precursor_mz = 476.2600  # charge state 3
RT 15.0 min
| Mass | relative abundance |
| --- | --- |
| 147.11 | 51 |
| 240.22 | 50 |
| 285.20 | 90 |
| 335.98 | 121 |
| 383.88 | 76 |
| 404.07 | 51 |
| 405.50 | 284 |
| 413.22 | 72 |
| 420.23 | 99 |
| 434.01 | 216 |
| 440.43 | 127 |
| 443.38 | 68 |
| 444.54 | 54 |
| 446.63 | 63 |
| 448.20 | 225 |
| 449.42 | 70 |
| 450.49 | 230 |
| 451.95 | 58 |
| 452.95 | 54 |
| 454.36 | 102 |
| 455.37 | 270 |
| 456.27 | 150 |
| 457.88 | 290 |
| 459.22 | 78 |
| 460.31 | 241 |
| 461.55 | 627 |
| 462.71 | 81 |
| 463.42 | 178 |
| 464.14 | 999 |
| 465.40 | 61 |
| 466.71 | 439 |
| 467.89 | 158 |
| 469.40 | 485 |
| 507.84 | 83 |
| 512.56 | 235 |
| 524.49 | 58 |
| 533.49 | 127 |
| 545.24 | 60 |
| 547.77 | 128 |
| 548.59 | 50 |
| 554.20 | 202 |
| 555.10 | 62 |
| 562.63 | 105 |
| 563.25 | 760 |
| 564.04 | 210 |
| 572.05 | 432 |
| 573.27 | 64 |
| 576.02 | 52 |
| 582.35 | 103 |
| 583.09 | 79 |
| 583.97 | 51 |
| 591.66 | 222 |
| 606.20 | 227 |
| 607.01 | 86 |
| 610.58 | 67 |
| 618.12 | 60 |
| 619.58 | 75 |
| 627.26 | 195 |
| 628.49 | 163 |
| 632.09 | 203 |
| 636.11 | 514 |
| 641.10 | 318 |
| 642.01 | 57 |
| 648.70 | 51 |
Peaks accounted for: [(147.11, "y1 +K"), (420.23, "y4 +SSV"), (533.49, "y5 +I"), (335.98, "y6 2+ +H"), (507.84, "y9 2+ +TQD"), (572.05, "y10 2+ +Q"), (636.11, "y11 2+ +K"), (285.20, "b2 +[+57.0215]-VK"), (413.22, "b3 +Q"), (547.77, "b9 2+"), (591.66, "b10 2+ +S"), (641.10, "b11 2+ +V"), (448.20, "b7 2+ or y8-H2O 2+")]
Suggested sequence: [+57.0215]-VKQTQDHISSVK
Certainty: 70%
Could also be: VK[+57.0215]QTQDHISSVK, probability 15%; something unlisted, probability 15%

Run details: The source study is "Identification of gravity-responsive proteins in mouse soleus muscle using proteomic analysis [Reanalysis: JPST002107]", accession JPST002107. The sample was obtained from Mus musculus. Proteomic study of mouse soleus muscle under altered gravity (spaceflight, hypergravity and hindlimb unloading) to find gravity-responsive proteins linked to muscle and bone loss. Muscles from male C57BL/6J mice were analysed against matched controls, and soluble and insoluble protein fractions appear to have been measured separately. The digest was prepared with trypsin. The instrument was LTQ Orbitrap Elite, and the fragmentation method was CID. Expect fragment mass errors of up to 0.5 m/z.